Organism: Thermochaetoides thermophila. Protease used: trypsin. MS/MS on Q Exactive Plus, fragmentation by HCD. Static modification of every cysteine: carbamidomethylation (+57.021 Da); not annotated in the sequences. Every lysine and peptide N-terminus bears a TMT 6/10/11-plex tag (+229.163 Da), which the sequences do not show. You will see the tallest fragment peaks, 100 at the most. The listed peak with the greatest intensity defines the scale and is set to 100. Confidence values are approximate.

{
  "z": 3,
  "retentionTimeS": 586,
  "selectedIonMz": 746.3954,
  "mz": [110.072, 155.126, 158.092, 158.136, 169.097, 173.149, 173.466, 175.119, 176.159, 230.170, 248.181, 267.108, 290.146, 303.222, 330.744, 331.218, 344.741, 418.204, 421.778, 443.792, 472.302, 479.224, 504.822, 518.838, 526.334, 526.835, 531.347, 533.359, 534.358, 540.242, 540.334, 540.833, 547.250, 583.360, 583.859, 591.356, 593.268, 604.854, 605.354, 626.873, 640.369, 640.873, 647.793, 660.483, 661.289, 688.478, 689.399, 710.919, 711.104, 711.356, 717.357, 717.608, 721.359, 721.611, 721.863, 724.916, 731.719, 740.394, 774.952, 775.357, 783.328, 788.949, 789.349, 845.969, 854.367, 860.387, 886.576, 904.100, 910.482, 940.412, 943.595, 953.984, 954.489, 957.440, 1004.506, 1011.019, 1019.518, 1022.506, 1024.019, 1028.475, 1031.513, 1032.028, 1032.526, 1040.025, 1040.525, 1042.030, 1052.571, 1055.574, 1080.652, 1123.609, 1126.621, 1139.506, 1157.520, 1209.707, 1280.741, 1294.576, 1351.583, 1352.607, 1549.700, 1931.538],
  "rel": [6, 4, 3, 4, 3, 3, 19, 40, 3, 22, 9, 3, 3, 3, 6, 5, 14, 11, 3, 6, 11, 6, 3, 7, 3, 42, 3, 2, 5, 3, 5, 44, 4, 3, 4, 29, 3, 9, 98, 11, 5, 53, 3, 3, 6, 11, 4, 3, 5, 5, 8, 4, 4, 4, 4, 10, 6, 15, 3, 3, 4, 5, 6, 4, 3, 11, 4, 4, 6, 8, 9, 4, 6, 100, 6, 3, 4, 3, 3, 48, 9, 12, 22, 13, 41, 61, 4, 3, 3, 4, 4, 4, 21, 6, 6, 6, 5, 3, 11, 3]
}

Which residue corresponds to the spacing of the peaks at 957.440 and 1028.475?
It works out to 71.035, which fits alanine (A) (residue mass 71.037).

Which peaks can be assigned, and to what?
175.12 (y(1) +R) | 290.15 (y(2) +D) | 418.20 (y(3) +Q) | 547.25 (y(4) +E) | 661.29 (y(5) +N) | 789.35 (y(6) +Q) | 860.39 (y(7) +A) | 957.44 (y(8) +P) | 479.22 (y(8)²⁺) | 1028.48 (y(9) +A) | 1157.52 (y(10) +E) | 1294.58 (y(11) +H) | 647.79 (y(11)²⁺) | 1549.70 (y(14) +PTG) | 775.36 (y(14)²⁺) | 953.98 (y(15)²⁺ +K) | 331.22 (b(1) +T) | 688.48 (b(2) +K) | 344.74 (b(2)²⁺) | 886.58 (b(4) +PT) | 443.79 (b(4)²⁺) | 943.60 (b(5) +G) | 472.30 (b(5)²⁺) | 1080.65 (b(6) +H) | 540.83 (b(6)²⁺) | 1209.71 (b(7) +E) | 605.35 (b(7)²⁺) | 1280.74 (b(8) +A) | 640.87 (b(8)²⁺) | 689.40 (b(9)²⁺ +P) | 724.92 (b(10)²⁺ +A) | 788.95 (b(11)²⁺ +Q) | 845.97 (b(12)²⁺ +N) | 910.48 (b(13)²⁺ +E) | 1032.03 (b(15)²⁺ +QD) | 158.09 (y(1)-NH3) | 940.41 (y(8)-NH3) | 1139.51 (y(10)-H2O) | 303.22 (a(1)) | 660.48 (a(2)) | 740.39 (parent-H2O³⁺) | 169.10 (int. AP) | 267.11 (int. HE) | 540.24 (int. PAQNE) | 593.27 (int. PTGHEA) | 110.07 (imm H) | 230.17 (cleaved tag) | 954.49 (y(15)²⁺ isotope) | 1032.53 (b(15)²⁺ isotope)

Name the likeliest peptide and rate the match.
TKPTGHEAPAQNEQDR
Estimated confidence: 0.99
Not ruled out: nothing close

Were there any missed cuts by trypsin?
Zero.

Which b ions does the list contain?
b1, b2, b4, b5, b6, b7, b8, b9, b10, b11, b12, b13 and b15.

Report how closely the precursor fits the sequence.
Referenced to the computed m/z of 746.3940, the error is +1.9 ppm.

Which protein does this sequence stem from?
Putative pre-mRNA splicing factor (CTHT_0011550, G0S0X2, Chaetomium thermophilum), residues 364 to 379.